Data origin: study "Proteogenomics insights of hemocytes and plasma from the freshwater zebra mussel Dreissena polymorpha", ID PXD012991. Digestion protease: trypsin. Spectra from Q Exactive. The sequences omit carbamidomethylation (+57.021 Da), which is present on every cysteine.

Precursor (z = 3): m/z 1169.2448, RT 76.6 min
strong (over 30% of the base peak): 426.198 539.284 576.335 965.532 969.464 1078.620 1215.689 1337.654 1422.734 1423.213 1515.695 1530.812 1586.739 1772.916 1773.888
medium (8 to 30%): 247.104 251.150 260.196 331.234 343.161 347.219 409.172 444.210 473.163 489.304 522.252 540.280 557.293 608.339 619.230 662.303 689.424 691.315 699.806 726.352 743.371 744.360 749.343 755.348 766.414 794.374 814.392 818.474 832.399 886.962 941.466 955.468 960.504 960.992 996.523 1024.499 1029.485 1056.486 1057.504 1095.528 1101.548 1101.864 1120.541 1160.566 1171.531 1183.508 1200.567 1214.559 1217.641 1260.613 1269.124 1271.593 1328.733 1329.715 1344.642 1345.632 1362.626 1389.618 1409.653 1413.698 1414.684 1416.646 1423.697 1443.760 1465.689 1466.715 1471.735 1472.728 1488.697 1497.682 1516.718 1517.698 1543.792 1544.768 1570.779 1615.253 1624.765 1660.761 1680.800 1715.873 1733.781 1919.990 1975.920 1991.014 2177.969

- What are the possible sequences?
  FGPTCVGIHSDGSTVAFGGQSDLHIFELSGTALK
How sure: high, 99%
Other contenders: none found

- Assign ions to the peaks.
  y9+	965.53
y10+	1078.62
y11+	1215.69
y17+	1772.92
b9+	969.46
y6+	576.34
b16+	1586.74
y26++	1337.65
y28++	1422.73
b15+	1515.70
y14+	1530.81
y2+	260.20
b24++	1214.56
y12+	1328.73
y7+	689.42
b11+	1171.53
y18+	1919.99
y18++	960.50
int QSDL	444.21
y17++	886.96
y8+	818.47
y19+	1991.01
y3+	331.23
y13+	1443.76
int IH	251.15
y11++	608.34
b15-H2O+	1497.68
y16+	1715.87
b8+	832.40
y5+	489.30
b17+	1733.78
b14+	1416.65
y25-NH3++	1260.61
b6+	662.30
b14-H2O++	699.81
b10+	1056.49
y25++	1269.12
a9+	941.47
b26++	1344.64
b15-H2O++	749.34
y28-H2O++	1413.70
b8-H2O+	814.39
b32-NH3++	1615.25
b22+	2177.97
b20+	1975.92
b28++	1465.69